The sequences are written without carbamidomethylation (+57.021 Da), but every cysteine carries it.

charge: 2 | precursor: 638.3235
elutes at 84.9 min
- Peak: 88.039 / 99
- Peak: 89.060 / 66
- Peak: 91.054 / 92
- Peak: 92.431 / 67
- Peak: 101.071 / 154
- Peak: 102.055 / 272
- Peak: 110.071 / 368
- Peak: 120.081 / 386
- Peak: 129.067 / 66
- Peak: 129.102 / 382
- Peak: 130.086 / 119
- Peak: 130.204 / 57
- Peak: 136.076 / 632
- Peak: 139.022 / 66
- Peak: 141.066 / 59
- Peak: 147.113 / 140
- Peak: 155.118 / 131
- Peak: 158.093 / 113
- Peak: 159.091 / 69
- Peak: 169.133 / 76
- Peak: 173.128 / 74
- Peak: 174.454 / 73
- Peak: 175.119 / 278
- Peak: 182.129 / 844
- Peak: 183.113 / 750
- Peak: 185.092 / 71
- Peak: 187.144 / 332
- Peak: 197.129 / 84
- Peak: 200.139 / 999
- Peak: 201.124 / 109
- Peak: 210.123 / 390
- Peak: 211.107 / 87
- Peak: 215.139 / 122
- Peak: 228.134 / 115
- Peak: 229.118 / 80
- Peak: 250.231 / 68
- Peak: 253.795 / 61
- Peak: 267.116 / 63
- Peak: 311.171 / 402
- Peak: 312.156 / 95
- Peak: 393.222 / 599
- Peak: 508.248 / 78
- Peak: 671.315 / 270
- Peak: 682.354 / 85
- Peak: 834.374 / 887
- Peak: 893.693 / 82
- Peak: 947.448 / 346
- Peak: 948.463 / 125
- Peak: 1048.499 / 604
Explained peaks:
175.119,y1
393.222,y3
508.248,y4
671.315,y5
834.374,y6
947.448,y7
1048.499,y8
228.134,b2
158.093,y1-NH3
210.123,b2-H2O
211.107,b2-NH3
311.171,b3-H2O
312.156,b3-NH3
101.071,a1
200.139,a2
173.128,int. VT-CO
183.113,int. VT-H2O
187.144,int. TI-CO
197.129,int. TI-H2O
201.124,int. VT
215.139,int. TI
88.039,imm(D)
120.081,imm(F)
136.076,imm(Y)
Putative IDs:
- QVTIYYDFAR, probability 99%
Elemental formula: C60H86N14O17
Bonds covered: 7 of 9
Residues whose order the peaks leave open: Q1-V2, F8-A9

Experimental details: Experimental condition: organism: Helicobacter pylori. Peptides were produced with trypsin as the protease.